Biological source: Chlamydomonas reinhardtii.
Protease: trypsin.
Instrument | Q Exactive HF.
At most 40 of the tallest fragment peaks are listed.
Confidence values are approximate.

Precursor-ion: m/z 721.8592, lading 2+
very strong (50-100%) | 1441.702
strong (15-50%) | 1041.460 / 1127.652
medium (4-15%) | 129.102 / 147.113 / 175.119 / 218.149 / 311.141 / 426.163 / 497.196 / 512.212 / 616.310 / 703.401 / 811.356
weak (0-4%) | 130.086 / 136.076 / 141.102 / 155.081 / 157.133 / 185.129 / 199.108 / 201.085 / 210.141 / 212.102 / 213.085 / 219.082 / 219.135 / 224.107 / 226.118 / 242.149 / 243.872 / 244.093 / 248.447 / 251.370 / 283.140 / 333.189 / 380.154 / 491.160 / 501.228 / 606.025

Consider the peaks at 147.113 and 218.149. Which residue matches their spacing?
The residue mass of alanine (A) is 71.037, which matches the gap of 71.036.

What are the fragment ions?
147.113 -> y1, 218.149 -> y2, 703.401 -> y7, 311.141 -> b4, 426.163 -> b5, 497.196 -> b6, 811.356 -> b9, 1041.460 -> b11, 129.102 -> y1-H2O, 130.086 -> y1-NH3, 155.081 -> a2, 212.102 -> a3, 283.140 -> a4, 244.093 -> internal GAD

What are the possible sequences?
(-17.03)-QAGADADKATEALAK, probability 99%